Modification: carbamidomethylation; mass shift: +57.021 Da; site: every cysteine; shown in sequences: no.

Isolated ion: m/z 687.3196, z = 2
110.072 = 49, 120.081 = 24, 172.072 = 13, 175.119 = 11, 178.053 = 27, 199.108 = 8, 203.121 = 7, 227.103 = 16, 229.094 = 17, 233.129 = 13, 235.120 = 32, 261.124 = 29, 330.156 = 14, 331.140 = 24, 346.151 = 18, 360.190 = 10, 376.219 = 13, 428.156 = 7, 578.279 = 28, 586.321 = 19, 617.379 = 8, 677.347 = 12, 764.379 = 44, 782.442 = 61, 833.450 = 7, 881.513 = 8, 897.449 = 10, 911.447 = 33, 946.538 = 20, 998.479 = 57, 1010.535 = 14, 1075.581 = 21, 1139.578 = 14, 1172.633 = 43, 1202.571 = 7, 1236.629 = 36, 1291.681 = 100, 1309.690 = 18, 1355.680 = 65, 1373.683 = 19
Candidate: GNGFSFSVSDTQK, probability 99%
Mods: none
Elemental formula: C59H88N16O22
Theoretical neutral mass: 1372.6259 Da
Share of listed intensity explained: 25%
Cleavages seen: 8 of 12
From protein: Alanine--tRNA ligase (alaS, A0A7H8UDQ4)
Residues: 514-526
Order not fixed by the main ion series: G1-N2, S9-D10, T11-K13
Explained peaks: F immonium at 120.081; b2 at 172.072; b3 at 229.094; y3 at 376.219; y5 at 578.279; y6 at 677.347; y7 at 764.379; y8 at 911.447; y9 at 998.479; y11 at 1202.571

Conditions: The biological material was derived from Enterobacter cloacae. Sample conditions: strain: ATCC 23355; material: cell lysate; extract: streptavidin enrichment of click-labelled proteins. Digestion protease: trypsin. Instrument: Q Exactive Plus. Charge deconvolution was applied to those fragments whose charge was readable.